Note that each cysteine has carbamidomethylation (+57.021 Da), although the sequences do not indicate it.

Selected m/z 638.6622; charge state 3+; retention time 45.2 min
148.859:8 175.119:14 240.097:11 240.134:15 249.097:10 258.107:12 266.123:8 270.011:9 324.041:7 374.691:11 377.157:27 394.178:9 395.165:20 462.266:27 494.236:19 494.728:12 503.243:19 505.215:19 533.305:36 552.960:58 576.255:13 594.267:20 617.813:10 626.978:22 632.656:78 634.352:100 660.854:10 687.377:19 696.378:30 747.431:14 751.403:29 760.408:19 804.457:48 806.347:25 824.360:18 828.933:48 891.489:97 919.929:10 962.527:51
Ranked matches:
1. EQHQATEKASGLTATVSR (very high, 99%)
Formula: C78H132N26O30
Calculated monoisotopic mass: 1912.9603 Da
Cleavages seen: 13 of 17
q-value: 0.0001
Stretches of unproven order: E1-Q2, T6-E7, T15-S17
Fragment matches: 175.119 [y1]; 240.097 [b2-H2O]; 258.107 [b2]; 266.123 [int. QH]; 377.157 [b3-H2O]; 395.165 [b3]; 462.266 [y4]; 503.243 [b9-H2O^2]; 505.215 [b4-H2O]; 533.305 [y5]; 552.960 [y16^3]; 576.255 [b5-H2O]; 594.267 [b5]; 632.656 [p-H2O^3]; 634.352 [y6]; 660.854 [y13^2]; 687.377 [y14-H2O^2]; 696.378 [y14^2]; 747.431 [y7]; 751.403 [y15-H2O^2]; 760.408 [y15^2]; 804.457 [y8]; 806.347 [b7-H2O]; 824.360 [b7]; 828.933 [y16^2]; 891.489 [y9]; 962.527 [y10]

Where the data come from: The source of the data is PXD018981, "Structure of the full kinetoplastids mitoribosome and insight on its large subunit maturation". Species in the dataset: Leishmania tarentolae and Trypanosoma cruzi cruzi. Proteins were proteolysed with trypsin. Instrument | Q Exactive.